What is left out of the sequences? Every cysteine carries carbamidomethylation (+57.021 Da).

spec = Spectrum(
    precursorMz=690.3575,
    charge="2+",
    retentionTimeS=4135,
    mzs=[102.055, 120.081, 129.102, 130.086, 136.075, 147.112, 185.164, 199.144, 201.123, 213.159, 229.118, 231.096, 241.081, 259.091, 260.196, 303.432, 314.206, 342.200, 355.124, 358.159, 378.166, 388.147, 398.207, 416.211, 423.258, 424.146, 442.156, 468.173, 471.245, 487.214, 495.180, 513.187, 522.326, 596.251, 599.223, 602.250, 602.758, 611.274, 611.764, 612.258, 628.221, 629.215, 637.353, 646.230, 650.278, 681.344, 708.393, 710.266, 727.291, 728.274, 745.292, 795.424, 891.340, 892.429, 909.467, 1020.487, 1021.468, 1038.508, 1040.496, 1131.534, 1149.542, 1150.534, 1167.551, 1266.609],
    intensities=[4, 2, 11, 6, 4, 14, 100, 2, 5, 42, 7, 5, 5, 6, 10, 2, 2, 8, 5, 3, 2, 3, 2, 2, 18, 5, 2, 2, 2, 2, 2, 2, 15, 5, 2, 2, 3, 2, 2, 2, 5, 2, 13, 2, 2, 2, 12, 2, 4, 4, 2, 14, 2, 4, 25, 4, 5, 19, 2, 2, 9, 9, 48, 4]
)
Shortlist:
1) LVEENSADVYLK: secure, 99%
Calculated mass: 1378.6980 Da
Precursor mass error: +1.8 ppm
Backbone bonds with an ion: 11 of 11
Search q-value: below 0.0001
Source protein: Cysteine synthase (BATR1942_18975, A0ABN3ZKM5)
Species: Bacillus atrophaeus
Observed mass: 1378.700 Da
Fragment assignments: 102.055 is imm(E), 129.102 is y1-H2O+, 130.086 is y1-NH3+, 136.075 is imm(Y), 147.112 is y1+, 185.164 is a2+, 201.123 is int. VE-CO, 213.159 is b2+, 229.118 is int. VE, 231.096 is int. EE-CO, 241.081 is int. EE-H2O, 259.091 is int. EE, 260.196 is y2+, 314.206 is a3+, 342.200 is b3+, 358.159 is int. VEE, 378.166 is int. DVY, 388.147 is int. NSAD, 423.258 is y3+, 471.245 is b4+, 522.326 is y4+, 637.353 is y5+, 681.344 is precursor-H2O++, 708.393 is y6+, 795.424 is y7+, 892.429 is y8-NH3+, 909.467 is y8+, 1020.487 is y9-H2O+, 1038.508 is y9+, 1149.542 is y10-H2O+, 1150.534 is y10-NH3+, 1167.551 is y10+, 1266.609 is y11+

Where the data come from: The sample originates from Bacillus atrophaeus ATCC 9372. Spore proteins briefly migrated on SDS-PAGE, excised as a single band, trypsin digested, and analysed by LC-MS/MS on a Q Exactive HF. Recorded for this sample: strain: ATCC 9372; material: spores; extract: SDS-PAGE single band, trypsin digest. The proteins were cleaved with trypsin. Measured on Q Exactive HF.